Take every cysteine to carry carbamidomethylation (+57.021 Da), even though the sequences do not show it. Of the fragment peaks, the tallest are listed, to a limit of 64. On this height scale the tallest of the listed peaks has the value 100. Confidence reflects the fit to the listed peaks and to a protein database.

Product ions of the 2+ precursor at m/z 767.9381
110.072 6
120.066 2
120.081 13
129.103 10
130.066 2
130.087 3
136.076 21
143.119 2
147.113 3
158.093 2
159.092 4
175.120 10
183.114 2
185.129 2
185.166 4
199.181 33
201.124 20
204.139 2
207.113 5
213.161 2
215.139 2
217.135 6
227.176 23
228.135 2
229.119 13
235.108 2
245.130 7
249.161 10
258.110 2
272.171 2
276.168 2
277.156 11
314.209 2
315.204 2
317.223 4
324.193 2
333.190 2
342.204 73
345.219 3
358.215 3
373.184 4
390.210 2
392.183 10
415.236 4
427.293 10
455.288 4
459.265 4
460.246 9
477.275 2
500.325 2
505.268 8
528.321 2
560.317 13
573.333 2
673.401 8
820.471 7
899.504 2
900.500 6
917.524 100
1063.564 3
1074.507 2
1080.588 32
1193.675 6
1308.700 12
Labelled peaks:
y1 +R: 175.120
y2 +T: 276.168
y3 +N: 390.210
y5 +GI: 560.317
y6 +L: 673.401
y7 +F: 820.471
y8 +P: 917.524
y8++: 459.265
y9 +Y: 1080.588
y10 +I: 1193.675
y11 +D: 1308.700
b2 +LL: 227.176
b3 +D: 342.204
b4 +I: 455.288
y1-NH3: 158.093
y3-NH3: 373.184
y8-NH3: 900.500
y9-NH3: 1063.564
b3-H2O: 324.193
a2: 199.181
a3: 314.209
a4: 427.293
int(LD-CO): 201.124
int(PF-CO): 217.135
int(IN): 228.135
int(LD): 229.119
int(PF): 245.130
int(IY-CO): 249.161
int(IY): 277.156
int(PFL): 358.215
int(DIY): 392.183
int(PFLG): 415.236
int(LDIY): 505.268
int(PFLGI): 528.321
imm(F): 120.081
imm(Y): 136.076
Putative peptide: LLDIYPFLGINTR (confidence 99%)
Modified residues: none | Formula: C73H115N17O19 | Calculated mass: 1533.8555 Da | Mass error: +4.0 ppm | Bonds covered: 10 of 12 | Observed mass: 1533.862 Da

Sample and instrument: The study's record names Candidatus Kuenenia stuttgartensis and Candidatus Brocadia sapporoensis. Recorded for this sample: material: enrichment culture biomass. Proteins were digested with trypsin. These are HCD spectra acquired on Q Exactive.